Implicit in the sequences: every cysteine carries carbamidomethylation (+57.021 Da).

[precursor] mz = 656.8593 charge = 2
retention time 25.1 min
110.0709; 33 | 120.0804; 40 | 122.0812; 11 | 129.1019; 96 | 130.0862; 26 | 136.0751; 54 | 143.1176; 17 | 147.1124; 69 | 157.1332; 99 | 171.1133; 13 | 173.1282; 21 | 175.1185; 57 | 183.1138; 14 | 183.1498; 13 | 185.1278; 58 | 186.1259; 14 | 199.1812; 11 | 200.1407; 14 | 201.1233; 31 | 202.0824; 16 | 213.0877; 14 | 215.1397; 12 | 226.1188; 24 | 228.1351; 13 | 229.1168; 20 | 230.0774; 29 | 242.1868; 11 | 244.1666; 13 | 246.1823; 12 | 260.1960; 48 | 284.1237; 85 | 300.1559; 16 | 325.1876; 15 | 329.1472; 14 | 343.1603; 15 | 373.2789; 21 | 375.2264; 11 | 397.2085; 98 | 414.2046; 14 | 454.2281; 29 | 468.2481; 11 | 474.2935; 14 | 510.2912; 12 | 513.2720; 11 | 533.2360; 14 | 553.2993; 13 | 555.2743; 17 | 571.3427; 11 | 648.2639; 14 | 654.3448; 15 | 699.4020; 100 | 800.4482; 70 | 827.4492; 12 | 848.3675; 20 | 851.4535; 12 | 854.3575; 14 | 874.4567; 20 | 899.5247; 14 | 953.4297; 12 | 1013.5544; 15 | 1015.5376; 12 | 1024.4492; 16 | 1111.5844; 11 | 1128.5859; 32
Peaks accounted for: 147.1124: y1 +K, 246.1823: y2 +V, 375.2264: y3 +E, 474.2935: y4 +V, 699.4020: y6 +PQ, 800.4482: y7 +T, 899.5247: y8 +V, 1013.5544: y9 +N, 1128.5859: y10 +D, 185.1278: b2 +AL, 300.1559: b3 +D, 414.2046: b4 +N, 513.2720: b5 +V, 129.1019: y1-H2O, 130.0862: y1-NH3, 1111.5844: y10-NH3, 157.1332: a2, 325.1876: int. PQV, 329.1472: int. DNV, 343.1603: int. LDN, 454.2281: int. PQVE, 553.2993: int. PQVEV
Leading candidate: ALDNVTPQVEVK (0.99)
Chemical formula: C57H97N15O20
Calculated monoisotopic mass: 1311.7034 Da
Mass error: +0.5 ppm
Matched intensity: 44%
Cleavages seen: 9 of 11
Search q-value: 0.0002
Precursor neutral mass: 1311.704 Da
Residues whose order the peaks leave open: A1-L2, P7-Q8

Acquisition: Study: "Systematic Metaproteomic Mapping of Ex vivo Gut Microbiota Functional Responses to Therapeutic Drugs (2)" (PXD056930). Experimental condition: organism: human gut metagenome; material: feces (ex vivo cultured gut microbiota). The digestion used trypsin. Recorded with HCD fragmentation (instrument: Orbitrap Exploris 480).